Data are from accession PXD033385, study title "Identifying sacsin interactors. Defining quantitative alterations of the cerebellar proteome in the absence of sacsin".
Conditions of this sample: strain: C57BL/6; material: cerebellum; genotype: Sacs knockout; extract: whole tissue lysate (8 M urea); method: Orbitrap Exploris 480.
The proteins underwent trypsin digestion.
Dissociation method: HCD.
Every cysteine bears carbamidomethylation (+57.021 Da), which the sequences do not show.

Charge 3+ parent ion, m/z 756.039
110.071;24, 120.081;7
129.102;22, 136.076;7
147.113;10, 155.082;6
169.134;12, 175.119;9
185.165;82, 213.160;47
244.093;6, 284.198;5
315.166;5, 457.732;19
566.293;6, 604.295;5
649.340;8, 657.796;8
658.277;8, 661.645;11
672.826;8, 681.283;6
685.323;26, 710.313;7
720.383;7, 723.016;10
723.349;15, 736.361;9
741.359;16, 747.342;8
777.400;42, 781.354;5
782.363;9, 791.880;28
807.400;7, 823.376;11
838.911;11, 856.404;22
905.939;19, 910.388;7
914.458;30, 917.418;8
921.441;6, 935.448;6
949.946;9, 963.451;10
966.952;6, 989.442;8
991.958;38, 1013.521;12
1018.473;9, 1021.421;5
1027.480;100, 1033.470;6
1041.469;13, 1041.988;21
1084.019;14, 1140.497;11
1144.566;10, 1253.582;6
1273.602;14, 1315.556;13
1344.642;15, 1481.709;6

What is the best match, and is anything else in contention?
VLAGDVETHAEMVHGAFQAQR
Match confidence: firm

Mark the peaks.
y19^2: 1027.48
a2: 185.17
b2: 213.16
y7: 777.40
y18^2: 991.96
y8: 914.46
y14^2: 791.88
y19^3: 685.32
Imm-H: 110.07
y15^2: 856.40
y8^2: 457.73
y16^2: 905.94
y13^2: 741.36
y20^3 13C: 723.35
y12: 1344.64
y11: 1273.60
y20^2: 1084.02
y9: 1013.52
y18^3: 661.65
y10: 1144.57
y17^2: 963.45
y20^3: 723.02
y1: 175.12
b14-18^2: 736.36
y19-18^2: 1018.47
y5: 649.34
y12^2: 672.83
Imm-F: 120.08
y6: 720.38
internal AGD: 244.09
y13: 1481.71
b12: 1253.58
b3: 284.20